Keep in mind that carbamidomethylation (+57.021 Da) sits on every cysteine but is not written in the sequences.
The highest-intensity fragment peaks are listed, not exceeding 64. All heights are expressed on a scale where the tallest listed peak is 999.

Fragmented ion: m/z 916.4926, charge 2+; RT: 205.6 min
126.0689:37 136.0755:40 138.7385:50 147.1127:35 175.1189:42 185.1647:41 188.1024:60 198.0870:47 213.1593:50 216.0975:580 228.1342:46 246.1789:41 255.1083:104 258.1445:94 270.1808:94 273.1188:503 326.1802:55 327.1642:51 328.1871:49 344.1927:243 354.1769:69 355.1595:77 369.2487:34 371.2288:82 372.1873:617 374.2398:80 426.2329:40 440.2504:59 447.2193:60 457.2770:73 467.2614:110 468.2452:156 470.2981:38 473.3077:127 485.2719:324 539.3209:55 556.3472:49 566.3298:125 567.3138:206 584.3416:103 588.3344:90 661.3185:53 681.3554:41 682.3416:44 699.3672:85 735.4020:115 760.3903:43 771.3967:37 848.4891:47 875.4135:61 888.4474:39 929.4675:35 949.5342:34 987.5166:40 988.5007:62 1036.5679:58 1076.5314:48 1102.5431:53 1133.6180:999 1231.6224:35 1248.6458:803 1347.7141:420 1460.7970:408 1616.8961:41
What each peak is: y1 (147.1127), y2 (246.1789), y3 (374.2398), y4 (473.3077), y5 (588.3344), y6 (735.4020), y7 (848.4891), y8 (949.5342), y9 (1036.5679), y10 (1133.6180), y10++ (567.3138), y11 (1248.6458), y12 (1347.7141), y13 (1460.7970), y15 (1616.8961), b2 (216.0975), b3 (273.1188), b4 (372.1873), b5 (485.2719), b6 (584.3416), b7 (699.3672), y11-NH3 (1231.6224), b2-H2O (198.0870), b3-H2O (255.1083), b4-H2O (354.1769), b4-NH3 (355.1595), b5-H2O (467.2614), b5-NH3 (468.2452), b6-H2O (566.3298), b7-H2O (681.3554), b7-NH3 (682.3416), a2 (188.1024), a4 (344.1927), a5 (457.2770), a6 (556.3472), VL-CO internal (185.1647), VL internal (213.1593), VQ internal (228.1342), TGV internal (258.1445), GVL internal (270.1808), LVD internal (328.1871), GVLV internal (369.2487), TGVL internal (371.2288), PSTLFD internal (661.3185)
Matches:
1. NTGVLVDPSTLFDVQVK: almost certain
Calculated mass: 1830.9727 Da
Precursor mass error: -1.1 ppm
Matched intensity: 89%
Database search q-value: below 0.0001
Measured neutral mass: 1830.971 Da

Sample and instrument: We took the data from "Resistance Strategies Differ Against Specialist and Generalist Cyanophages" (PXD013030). Sample details: organism: Synechococcus; treatment: uninfected. Digested with trypsin. Acquisition details: instrument Q Exactive, fragmentation HCD.